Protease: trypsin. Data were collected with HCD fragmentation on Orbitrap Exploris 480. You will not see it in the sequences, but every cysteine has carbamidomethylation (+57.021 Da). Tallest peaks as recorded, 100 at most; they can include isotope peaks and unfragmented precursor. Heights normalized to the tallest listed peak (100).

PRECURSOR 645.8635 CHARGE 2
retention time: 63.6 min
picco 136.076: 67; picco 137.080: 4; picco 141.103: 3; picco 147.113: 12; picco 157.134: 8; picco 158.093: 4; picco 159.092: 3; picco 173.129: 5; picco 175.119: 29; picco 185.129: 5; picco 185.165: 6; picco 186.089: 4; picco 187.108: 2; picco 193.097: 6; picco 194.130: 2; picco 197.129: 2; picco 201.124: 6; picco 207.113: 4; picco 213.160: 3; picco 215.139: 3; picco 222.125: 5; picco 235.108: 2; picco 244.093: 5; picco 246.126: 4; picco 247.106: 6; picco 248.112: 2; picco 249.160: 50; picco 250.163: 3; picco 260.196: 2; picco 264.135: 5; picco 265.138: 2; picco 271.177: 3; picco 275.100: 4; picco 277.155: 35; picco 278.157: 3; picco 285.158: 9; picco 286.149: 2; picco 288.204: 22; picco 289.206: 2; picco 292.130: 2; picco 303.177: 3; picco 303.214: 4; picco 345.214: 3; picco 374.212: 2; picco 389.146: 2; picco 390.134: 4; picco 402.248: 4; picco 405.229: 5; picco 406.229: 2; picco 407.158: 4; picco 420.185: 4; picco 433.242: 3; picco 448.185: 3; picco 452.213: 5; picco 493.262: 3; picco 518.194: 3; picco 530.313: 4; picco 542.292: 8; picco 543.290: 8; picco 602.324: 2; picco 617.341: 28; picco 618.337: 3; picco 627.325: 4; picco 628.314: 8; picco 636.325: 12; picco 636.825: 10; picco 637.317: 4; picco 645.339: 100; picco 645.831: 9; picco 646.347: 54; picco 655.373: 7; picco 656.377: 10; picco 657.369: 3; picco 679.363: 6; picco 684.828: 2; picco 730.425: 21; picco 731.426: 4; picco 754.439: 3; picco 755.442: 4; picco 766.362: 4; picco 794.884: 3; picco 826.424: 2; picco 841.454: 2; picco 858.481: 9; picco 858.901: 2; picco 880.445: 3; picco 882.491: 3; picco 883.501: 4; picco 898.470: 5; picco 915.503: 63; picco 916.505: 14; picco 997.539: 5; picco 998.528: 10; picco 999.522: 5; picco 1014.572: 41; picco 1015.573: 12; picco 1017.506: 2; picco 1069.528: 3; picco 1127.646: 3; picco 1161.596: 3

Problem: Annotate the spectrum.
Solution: Y immonium = 136.076, Y immonium 13C = 137.080, y1-NH3 = 158.093, IS-CO internal = 173.129, y1 = 175.119, LV-CO internal = 185.165, GQ internal = 186.089, IS internal = 201.124, LV internal = 213.160, a2 = 249.160, a2 13C = 250.163, b2 = 277.155, b2 13C = 278.157, VGQ internal = 285.158, y2-NH3 = 286.149, y2 = 303.177, y3 = 402.248, b4 = 433.242, y4 = 530.313, y5 = 617.341, b6-H2O = 656.377, b6-NH3 = 657.369, y6 = 730.425, y6 13C = 731.426, y7-NH3 = 841.454, y7 = 858.481, y8-NH3 = 898.470, y8 = 915.503, y8 13C = 916.505, y9-NH3 = 997.539, y9 = 1014.572, y9 13C = 1015.573, y10 = 1127.646

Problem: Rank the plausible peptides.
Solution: YLVGQISQVQR
Assignment confidence: 0.99

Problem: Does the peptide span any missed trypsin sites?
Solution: Count: 0.